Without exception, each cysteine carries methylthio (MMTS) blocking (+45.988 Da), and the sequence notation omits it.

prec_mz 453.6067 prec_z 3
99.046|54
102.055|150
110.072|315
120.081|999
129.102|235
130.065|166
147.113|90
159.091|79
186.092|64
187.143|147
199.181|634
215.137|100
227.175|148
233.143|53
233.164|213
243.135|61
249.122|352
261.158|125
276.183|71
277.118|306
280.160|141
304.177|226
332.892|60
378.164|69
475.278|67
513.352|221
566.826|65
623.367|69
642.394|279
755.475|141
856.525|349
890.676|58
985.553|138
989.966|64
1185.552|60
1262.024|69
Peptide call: LLFETLEIRPK (confidence 0.99)
Mods: none
Elemental formula: C64H107N15O17
Error: +1.0 ppm
Backbone bonds with an ion: 8 of 10
Protein match: LOW QUALITY PROTEIN: obscurin-like (LOC103507575, A0A3Q0IPJ2)
Protein's organism: Diaphorina citri
Neutral mass: 1357.798 Da
Stretches of unproven order: I8-P10
Peaks accounted for: 147.113 = y1; 513.352 = y4; 642.394 = y5; 755.475 = y6; 856.525 = y7; 985.553 = y8; 566.826 = y9(2+); 623.367 = y10(2+); 227.175 = b2; 129.102 = y1-18; 199.181 = a2; 187.143 = internal-TL-28; 215.137 = internal-TL; 233.164 = internal-LF-28; 243.135 = internal-LE; 249.122 = internal-FE-28; 261.158 = internal-LF; 277.118 = internal-FE; 378.164 = internal-FET; 102.055 = immonium E; 120.081 = immonium F

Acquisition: Species sampled: Diaphorina citri. Proteolytic enzyme: trypsin. These spectra were measured on Q Exactive.